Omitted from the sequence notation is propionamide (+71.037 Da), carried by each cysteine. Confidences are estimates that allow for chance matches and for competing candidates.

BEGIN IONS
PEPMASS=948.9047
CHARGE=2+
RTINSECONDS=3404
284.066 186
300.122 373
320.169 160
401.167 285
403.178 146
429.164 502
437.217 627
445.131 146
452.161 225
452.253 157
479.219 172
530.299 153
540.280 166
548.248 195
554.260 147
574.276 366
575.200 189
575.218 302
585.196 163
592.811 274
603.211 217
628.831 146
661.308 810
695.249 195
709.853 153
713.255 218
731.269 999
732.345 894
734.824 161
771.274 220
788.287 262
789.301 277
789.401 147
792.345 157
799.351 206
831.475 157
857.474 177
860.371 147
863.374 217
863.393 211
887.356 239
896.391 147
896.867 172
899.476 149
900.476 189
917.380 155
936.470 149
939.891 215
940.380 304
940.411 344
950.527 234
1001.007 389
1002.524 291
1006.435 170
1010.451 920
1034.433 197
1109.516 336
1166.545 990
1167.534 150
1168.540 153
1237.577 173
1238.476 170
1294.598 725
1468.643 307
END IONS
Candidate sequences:
#1 PSDECGAGVFMASHFDR (high)
Modified residues: only the fixed ones; Formula: C80H117N23O27S2; Explained intensity: 62%; Cleavages seen: 12 of 16; Protein: Ubiquitin-ribosomal protein eS31 fusion protein (RPS27A, P62979); Residues: 122-138; Precursor neutral mass: 1895.795 Da; Stretches of unproven order: P1-D3, F15-R17
Fragment ions: b(3) = 300.12 | a(4) = 401.17 | b(4) = 429.16 | y(3) = 437.22 | y(4) = 574.28 | a(5) = 575.22 | b(5)-H2O = 585.20 | b(5) = 603.21 | y(5) = 661.31 | b(7)-H2O = 713.26 | b(7) = 731.27 | y(6) = 732.35 | y(13)^2+ = 734.82 | b(8) = 788.29 | y(14)^2+ = 799.35 | y(7) = 863.37 | b(9) = 887.36 | p-H2O^2+ = 939.89 | p-NH3^2+ = 940.38 | a(10) = 1006.44 | y(8) = 1010.45 | b(10) = 1034.43 | y(9) = 1109.52 | y(10) = 1166.55 | y(11) = 1237.58 | y(12) = 1294.60 | y(13) = 1468.64

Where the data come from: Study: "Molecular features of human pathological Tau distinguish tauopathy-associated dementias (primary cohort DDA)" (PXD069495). Species of origin: Homo sapiens. Sample conditions: material: cerebral cortex; clinical group: chronic traumatic encephalopathy; extract: sarkosyl-insoluble fraction. Enzyme used for proteolysis: trypsin. Measurements were performed with timsTOF Pro as the instrument.